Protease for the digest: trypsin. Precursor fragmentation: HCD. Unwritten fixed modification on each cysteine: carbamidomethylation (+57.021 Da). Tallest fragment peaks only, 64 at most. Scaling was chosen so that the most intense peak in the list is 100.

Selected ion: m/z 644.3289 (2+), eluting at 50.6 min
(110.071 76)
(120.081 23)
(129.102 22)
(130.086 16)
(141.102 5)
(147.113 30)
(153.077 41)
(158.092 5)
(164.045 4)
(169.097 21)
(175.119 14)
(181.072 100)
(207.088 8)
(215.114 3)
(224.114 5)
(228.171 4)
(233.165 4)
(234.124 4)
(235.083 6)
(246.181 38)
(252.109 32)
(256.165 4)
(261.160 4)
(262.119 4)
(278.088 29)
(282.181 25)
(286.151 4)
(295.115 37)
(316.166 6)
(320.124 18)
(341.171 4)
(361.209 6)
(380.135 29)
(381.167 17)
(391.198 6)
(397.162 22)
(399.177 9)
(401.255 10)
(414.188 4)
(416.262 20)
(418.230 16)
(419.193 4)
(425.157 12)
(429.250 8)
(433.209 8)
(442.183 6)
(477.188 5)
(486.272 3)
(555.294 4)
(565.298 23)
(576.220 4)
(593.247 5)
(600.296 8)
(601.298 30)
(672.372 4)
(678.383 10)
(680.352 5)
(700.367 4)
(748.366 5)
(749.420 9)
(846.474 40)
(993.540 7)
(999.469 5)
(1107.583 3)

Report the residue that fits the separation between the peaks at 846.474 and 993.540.
Difference 147.066, in line with phenylalanine (F) (residue mass 147.068).

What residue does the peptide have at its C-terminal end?
Lysine [K].

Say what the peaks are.
147.113 y1, 246.181 y2, 361.209 y3, 418.230 y4, 565.298 y5, 678.383 y6, 749.420 y7, 846.474 y8, 993.540 y9, 1107.583 y10, 181.072 b1, 295.115 b2, 442.183 b3, 129.102 y1-H2O, 130.086 y1-NH3, 228.171 y2-H2O, 278.088 b2-NH3, 425.157 b3-NH3, 593.247 b5-NH3, 153.077 a1, 414.188 a3, 141.102 internal-PA-CO, 169.097 internal-PA, 233.165 internal-LF-CO, 234.124 internal-NF-CO, 261.160 internal-LF, 262.119 internal-NF, 282.181 internal-PAL, 316.166 internal-FPA, 320.124 internal-FGD, 419.193 internal-FGDV, 429.250 internal-FPAL, 433.209 internal-LFGD, 486.272 internal-PALFG, 601.298 internal-PALFGD, 110.071 Imm-H, 120.081 Imm-F

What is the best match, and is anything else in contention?
(carb)-HNFPALFGDVK 0.99

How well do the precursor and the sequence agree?
Using the theoretical m/z of 644.3277, one obtains an error of +1.9 ppm.

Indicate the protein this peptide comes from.
Uridine phosphorylase 1 (UPP1, Q16831), residues 44 to 54.

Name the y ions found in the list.
y1, y2, y3, y4, y5, y6, y7, y8, y9 and y10.